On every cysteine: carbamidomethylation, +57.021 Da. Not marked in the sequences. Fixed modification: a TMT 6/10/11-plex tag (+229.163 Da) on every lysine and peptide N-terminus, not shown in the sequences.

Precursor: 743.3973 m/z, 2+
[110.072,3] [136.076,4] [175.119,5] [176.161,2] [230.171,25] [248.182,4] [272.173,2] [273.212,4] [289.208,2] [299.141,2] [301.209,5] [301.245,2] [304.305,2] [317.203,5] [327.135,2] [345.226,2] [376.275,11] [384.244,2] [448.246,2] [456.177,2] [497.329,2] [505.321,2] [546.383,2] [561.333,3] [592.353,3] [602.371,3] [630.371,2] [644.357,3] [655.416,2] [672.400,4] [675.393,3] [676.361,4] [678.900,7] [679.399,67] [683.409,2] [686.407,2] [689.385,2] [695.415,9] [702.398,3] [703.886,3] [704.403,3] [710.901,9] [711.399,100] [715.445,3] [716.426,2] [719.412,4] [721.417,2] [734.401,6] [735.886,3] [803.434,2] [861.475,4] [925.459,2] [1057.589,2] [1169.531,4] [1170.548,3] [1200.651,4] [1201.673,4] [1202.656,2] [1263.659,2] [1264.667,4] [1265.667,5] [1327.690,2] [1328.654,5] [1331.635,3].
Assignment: AM[Oxidation]LWM[Oxidation]SEK - 90%
PTMs: oxidation on M2 and oxidation on M5
Error: +1.8 ppm
Matched intensity: 44%
Bonds covered: 6 of 7
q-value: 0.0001
Source protein: ATP-dependent 6-phosphofructokinase, liver type (Pfkl, P30835)
Residues: 682-689
Taxon: Rattus norvegicus
Measured neutral mass: 1484.780 Da
Order not fixed by the main ion series: W4-M5
Peak annotations:
intact tag	230.171
a1	273.212
b1	301.209
y1	376.275
b2-CH4SO	384.244
b2	448.246
b3-CH4SO	497.329
y2	505.321
b3	561.333
y3	592.353
y4-CH4SO	675.393
b4-CH4SO	683.409
precursor-CH4SO^2+	711.399
precursor-H2O^2+	734.401
y5-CH4SO	861.475
y5	925.459

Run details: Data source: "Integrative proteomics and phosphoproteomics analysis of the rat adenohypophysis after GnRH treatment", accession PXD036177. Biological source: Rattus norvegicus. Sample conditions: material: adenohypophysis; multiplexed conditions: negative control and GnRH (gonadorelin) treated. The peptides come from proteins digested with trypsin. MS/MS on Q Exactive HF, fragmentation by HCD.